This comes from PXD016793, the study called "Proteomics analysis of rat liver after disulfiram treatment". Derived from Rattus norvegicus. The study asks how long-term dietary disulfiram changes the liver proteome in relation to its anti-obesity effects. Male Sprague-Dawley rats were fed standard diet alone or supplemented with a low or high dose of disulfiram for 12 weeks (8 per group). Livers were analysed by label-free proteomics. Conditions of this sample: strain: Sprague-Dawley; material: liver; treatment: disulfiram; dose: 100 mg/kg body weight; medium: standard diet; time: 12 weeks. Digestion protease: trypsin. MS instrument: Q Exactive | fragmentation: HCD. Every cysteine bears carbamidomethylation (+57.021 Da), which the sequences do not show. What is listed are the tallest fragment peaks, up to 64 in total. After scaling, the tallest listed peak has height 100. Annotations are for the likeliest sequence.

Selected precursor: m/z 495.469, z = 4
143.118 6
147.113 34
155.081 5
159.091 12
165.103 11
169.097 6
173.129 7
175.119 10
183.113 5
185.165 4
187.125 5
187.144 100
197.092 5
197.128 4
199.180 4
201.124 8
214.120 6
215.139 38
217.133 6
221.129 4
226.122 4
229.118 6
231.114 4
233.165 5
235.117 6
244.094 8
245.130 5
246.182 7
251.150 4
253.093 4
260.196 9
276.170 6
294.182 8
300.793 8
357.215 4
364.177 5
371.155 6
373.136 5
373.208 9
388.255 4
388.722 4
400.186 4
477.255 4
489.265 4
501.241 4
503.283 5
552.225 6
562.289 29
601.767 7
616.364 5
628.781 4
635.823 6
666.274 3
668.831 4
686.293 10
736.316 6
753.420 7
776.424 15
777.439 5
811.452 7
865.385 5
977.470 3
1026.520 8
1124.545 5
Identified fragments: 147.113 y1 | 246.182 y2 | 489.265 y4 | 552.225 y8++ | 601.767 y9++ | 666.274 y10++ | 276.170 b2 | 357.215 y3-H2O | 501.241 b4-H2O | 159.091 Imm-W
Candidates, best first:
1. FKNEEEVFEWNNEVK with a calcium ion in place of two protons (+37.947 Da); the site is not settled - highly likely
Observed mass: 1977.847 Da